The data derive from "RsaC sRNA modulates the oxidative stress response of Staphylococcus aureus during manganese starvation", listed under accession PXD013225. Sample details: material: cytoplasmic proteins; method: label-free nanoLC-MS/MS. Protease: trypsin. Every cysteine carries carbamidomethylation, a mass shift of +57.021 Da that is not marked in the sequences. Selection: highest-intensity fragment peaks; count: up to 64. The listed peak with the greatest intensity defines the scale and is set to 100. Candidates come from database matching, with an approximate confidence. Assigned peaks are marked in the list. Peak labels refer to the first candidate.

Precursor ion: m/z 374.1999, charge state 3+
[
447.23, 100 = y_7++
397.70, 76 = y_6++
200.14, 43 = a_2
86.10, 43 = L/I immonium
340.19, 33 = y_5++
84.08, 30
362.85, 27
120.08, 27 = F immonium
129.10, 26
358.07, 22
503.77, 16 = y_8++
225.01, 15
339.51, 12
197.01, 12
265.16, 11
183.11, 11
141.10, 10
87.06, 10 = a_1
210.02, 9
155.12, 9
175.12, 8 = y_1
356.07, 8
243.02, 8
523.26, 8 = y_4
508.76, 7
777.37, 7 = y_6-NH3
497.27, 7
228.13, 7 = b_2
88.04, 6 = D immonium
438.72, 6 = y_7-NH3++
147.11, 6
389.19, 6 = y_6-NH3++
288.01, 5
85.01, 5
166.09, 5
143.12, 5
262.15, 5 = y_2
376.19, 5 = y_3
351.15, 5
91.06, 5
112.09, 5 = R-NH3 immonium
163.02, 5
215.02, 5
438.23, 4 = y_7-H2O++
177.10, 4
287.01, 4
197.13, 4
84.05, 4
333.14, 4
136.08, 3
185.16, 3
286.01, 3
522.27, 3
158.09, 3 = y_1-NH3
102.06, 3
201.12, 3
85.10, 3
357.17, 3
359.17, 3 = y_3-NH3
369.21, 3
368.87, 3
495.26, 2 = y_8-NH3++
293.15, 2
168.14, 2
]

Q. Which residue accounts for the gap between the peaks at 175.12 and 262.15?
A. Here the gap is 87.03, a match for serine (S) with its residue mass of 87.03.

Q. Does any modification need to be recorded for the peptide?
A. No modifications to list.

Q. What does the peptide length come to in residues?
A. Residue count: 9.

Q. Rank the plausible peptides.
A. NLVDRFNSR
Probability: 99%
Lower-ranked matches: none